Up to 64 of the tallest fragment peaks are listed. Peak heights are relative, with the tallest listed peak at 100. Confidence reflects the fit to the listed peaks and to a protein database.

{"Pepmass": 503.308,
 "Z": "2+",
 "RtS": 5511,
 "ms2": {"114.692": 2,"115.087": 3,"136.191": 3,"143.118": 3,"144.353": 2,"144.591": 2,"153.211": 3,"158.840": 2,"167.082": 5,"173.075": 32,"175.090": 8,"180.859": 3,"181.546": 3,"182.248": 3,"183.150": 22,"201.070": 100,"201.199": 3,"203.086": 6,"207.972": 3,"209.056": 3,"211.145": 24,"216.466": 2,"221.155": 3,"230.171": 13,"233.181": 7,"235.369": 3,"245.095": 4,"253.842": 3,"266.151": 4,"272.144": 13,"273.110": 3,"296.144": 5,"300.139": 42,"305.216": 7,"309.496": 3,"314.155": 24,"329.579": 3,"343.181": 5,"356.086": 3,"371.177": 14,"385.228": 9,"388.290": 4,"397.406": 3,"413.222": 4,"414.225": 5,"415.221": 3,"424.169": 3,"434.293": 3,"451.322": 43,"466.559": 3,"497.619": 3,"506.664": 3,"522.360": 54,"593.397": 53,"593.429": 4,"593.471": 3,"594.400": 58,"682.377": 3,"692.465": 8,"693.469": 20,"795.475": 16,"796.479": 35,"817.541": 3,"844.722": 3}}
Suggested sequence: LPCVAAK(+304.21)
ID confidence: 95%
PTMs: a TMTpro tag on K7
Elemental formula: C39[13C]7H81N9[15N]2O11S
Theoretical neutral mass: 1004.6013 Da
Explained intensity: 44%
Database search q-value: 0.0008
Measured neutral mass: 1004.601 Da
Peak labels:
522.360	y(2)
593.397	y(3)
451.322	y(1)
300.139	PCV internal
314.155	b(3)
211.145	b(2)
183.150	a(2)
795.475	y(5)
371.177	PCVA internal
385.228	a(4)
692.465	y(4)
305.216	cleaved tag
296.144	b(3)-H2O
413.222	b(4)
434.293	y(1)-NH3

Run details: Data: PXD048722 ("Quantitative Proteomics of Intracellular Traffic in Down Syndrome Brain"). Sample from Mus musculus. Proteins were cut into peptides with trypsin. The instrument used was Orbitrap Fusion.